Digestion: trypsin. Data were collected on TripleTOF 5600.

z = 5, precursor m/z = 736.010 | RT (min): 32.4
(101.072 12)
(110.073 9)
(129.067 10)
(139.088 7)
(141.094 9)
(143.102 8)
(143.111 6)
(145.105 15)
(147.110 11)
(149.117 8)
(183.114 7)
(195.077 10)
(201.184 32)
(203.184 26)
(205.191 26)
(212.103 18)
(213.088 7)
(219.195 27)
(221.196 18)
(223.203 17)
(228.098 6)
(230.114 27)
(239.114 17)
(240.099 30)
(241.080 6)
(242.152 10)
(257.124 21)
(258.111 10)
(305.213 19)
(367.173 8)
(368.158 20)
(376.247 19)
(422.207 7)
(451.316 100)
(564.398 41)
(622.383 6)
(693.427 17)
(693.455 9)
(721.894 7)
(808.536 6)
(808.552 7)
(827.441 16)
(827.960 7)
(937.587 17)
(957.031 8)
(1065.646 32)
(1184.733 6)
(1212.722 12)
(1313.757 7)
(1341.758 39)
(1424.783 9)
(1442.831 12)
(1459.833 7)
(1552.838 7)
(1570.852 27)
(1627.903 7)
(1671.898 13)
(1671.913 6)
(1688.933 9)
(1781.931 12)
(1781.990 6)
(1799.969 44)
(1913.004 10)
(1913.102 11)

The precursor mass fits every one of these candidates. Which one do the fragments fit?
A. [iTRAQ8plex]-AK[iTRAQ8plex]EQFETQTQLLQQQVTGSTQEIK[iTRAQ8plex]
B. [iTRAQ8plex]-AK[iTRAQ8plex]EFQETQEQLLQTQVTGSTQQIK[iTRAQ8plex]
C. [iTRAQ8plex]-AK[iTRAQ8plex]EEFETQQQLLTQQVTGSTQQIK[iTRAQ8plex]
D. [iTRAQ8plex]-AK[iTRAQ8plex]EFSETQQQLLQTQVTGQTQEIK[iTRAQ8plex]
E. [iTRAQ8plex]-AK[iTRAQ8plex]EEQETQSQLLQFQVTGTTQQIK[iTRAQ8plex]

[iTRAQ8plex]-AK[iTRAQ8plex]EQFETQTQLLQQQVTGSTQEIK[iTRAQ8plex] (A).

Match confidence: confident
Assignments:
* 212.103 = int. TQ-18
* 230.114 = int. TQ
* 242.152 = int. QL
* 257.124 = int. QQ
* 305.213 = cleaved tag
* 376.247 = b1
* 451.316 = y1
* 564.398 = y2
* 693.455 = y3
* 808.552 = b2
* 827.441 = b9-18(2+)
* 827.960 = b9-17(2+)
* 937.587 = b3
* 957.031 = b11(2+)
* 1065.646 = b4
* 1212.722 = b5
* 1313.757 = a6
* 1341.758 = b6
* 1424.783 = b7-18
* 1442.831 = b7
* 1552.838 = b8-18
* 1570.852 = b8
* 1671.913 = b9
* 1781.990 = b10-18
* 1799.969 = b10